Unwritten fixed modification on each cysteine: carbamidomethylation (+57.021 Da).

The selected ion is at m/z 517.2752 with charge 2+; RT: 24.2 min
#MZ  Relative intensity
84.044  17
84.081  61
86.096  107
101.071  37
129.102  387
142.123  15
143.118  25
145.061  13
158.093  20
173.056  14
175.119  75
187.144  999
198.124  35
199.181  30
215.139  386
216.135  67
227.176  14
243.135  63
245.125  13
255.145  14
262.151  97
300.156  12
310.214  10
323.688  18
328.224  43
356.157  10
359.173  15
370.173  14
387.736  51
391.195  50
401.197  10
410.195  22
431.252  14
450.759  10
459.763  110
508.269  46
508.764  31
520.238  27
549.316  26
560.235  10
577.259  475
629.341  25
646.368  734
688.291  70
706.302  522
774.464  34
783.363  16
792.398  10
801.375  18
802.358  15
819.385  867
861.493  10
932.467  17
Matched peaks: 175.119 = y1, 549.316 = y4, 646.368 = y5, 323.688 = y5(2+), 774.464 = y6, 387.736 = y6(2+), 861.493 = y7, 431.252 = y7(2+), 459.763 = y8(2+), 173.056 = b2, 158.093 = y1-NH3, 629.341 = y5-NH3, 450.759 = y8-H2O(2+), 370.173 = b4-H2O, 145.061 = a2, 508.269 = precursor-H2O(2+), 508.764 = precursor-NH3(2+), 359.173 = int(PNF), 84.081 = imm. K-NH3, 86.096 = imm. L/I
ID: DGSKPNFLR
Match probability: 99%
PTMs: none
Measured neutral mass: 1032.536 Da
Residues whose order the peaks leave open: N6-L8
Likely interfering peptide: TLLEGEESR (2+), giving 215.139 = b2, 262.151 = y2, 328.224 = b3, 391.195 = y3, 520.238 = y4, 577.259 = y5, 706.302 = y6, 819.385 = y7, 932.467 = y8

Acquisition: The biological material was derived from Lathyrus oleraceus. Conditions of this sample: material: chloroplast membrane fraction; extract: sucrose gradient membrane fraction, in-gel tryptic digest. Proteins were cut into peptides with trypsin. Instrument of acquisition: Orbitrap Eclipse.